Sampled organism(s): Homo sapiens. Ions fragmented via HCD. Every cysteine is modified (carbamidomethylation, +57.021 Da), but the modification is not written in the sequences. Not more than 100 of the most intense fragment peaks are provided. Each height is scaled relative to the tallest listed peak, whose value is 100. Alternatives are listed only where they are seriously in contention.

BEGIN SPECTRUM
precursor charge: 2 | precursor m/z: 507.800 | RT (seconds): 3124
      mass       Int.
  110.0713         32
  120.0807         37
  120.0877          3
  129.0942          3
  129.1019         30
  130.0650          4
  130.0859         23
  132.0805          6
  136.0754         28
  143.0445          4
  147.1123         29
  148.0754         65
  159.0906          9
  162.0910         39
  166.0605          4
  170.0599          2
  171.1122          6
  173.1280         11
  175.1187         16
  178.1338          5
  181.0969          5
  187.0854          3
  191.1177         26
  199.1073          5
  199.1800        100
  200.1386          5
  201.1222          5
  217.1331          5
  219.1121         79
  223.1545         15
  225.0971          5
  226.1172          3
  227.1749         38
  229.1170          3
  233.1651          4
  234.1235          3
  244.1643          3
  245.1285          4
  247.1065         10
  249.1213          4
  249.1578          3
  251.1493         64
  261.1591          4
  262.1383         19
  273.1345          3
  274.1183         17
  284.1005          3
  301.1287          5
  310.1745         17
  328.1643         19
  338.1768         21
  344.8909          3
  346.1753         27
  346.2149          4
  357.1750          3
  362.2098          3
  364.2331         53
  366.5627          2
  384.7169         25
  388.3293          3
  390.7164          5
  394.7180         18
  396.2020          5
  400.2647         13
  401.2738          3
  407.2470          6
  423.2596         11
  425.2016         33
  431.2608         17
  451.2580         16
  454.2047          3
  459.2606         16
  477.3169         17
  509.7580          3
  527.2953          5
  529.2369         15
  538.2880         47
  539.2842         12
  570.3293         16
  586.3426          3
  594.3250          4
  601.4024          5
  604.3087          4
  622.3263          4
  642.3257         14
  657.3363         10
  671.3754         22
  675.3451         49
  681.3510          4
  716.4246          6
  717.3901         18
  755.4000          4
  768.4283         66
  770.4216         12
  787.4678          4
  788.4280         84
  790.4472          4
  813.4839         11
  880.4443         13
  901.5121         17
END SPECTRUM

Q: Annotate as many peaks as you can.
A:
147.1123 y1
262.1383 y2
425.2016 y3
538.2880 y4
675.3451 y5
338.1768 y5^2+
788.4280 y6
394.7180 y6^2+
901.5121 y7
451.2580 y7^2+
227.1749 b2
477.3169 b4
129.1019 y1-18
130.0859 y1-17
657.3363 y5-18
770.4216 y6-18
199.1800 a2
364.2331 int. ILH
527.2953 int. LHLY
529.2369 int. HLYD
110.0713 immonium H
136.0754 immonium Y

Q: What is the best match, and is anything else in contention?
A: IILHLYDK
Match probability: 99%